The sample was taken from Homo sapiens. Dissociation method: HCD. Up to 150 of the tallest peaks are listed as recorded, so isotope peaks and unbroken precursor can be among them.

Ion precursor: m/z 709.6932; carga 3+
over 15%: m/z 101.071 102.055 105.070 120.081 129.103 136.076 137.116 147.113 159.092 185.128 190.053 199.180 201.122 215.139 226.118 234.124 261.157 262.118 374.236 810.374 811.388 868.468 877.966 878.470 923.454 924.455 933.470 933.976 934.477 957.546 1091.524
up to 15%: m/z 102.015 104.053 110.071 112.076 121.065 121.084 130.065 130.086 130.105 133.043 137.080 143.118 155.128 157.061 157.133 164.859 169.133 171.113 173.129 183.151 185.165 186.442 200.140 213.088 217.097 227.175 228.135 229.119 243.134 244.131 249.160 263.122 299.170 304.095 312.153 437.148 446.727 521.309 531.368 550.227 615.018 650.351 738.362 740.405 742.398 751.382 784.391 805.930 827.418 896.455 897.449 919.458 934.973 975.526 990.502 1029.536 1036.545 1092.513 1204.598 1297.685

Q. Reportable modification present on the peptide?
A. Yes - carbamidomethylation on C13.

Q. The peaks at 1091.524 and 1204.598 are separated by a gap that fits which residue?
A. The interval measures 113.074 and matches leucine or isoleucine (L/I), residue mass 113.084.

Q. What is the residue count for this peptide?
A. The peptide is 18 residues long.

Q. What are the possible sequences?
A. NFMDGLKDGIILC(cam)EFINK
Estimated probability: 99%
Close rivals: none close

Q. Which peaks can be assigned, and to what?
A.
147.113	y1
261.157	y2
374.236	y3
521.309	y4
650.351	y5
810.374	y6
923.454	y7
1036.545	y8
933.470	y16^2
262.118	b2
1091.524	b10
1204.598	b11
933.976	b16^2
129.103	y1-H2O
130.086	y1-NH3
244.131	y2-NH3
234.124	a2
304.095	MDG internal
437.148	C(cam)EF internal
102.055	imm E
104.053	imm M
120.081	imm F
133.043	imm C(cam)
121.084	imm F isotope
130.105	y1-H2O isotope
263.122	b2 isotope
924.455	y7 isotope
934.477	b16^2 isotope
934.973	b16^2 2nd isotope

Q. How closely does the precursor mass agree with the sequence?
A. Calculation gives m/z 709.6920, hence an error of +1.8 ppm.

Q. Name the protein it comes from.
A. Calponin-1 (CNN1, P51911), residues 49 to 66.

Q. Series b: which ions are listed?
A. b2, b10, b11 and b16.